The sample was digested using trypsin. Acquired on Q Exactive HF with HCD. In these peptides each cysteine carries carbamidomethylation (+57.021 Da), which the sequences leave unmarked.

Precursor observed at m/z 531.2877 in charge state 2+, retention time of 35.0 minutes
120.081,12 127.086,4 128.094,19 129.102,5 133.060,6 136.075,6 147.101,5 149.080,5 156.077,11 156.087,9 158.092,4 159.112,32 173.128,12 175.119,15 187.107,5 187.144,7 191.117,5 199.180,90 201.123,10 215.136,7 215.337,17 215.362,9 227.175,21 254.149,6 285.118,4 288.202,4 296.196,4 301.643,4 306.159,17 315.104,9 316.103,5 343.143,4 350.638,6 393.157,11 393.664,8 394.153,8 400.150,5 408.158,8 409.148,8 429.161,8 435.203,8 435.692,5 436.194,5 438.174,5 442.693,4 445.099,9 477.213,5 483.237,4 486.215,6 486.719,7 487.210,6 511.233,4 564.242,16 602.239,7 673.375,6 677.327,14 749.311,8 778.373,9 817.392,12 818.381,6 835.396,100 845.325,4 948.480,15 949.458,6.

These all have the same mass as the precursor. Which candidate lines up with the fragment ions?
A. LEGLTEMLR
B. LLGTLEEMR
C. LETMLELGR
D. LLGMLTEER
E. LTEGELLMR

Candidate B: LLGTLEEMR. Matched ions (b and y): 3 for A, 9 for B, 2 for C, 5 for D and 4 for E.

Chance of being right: 0.99
Fragment ions: 158.092 [y1-NH3]; 175.119 [y1]; 187.144 [int(TL-CO)]; 199.180 [a2]; 215.136 [int(TL)]; 227.175 [b2]; 306.159 [y2]; 435.203 [y3]; 564.242 [y4]; 677.327 [y5]; 778.373 [y6]; 817.392 [y7-H2O]; 835.396 [y7]; 948.480 [y8]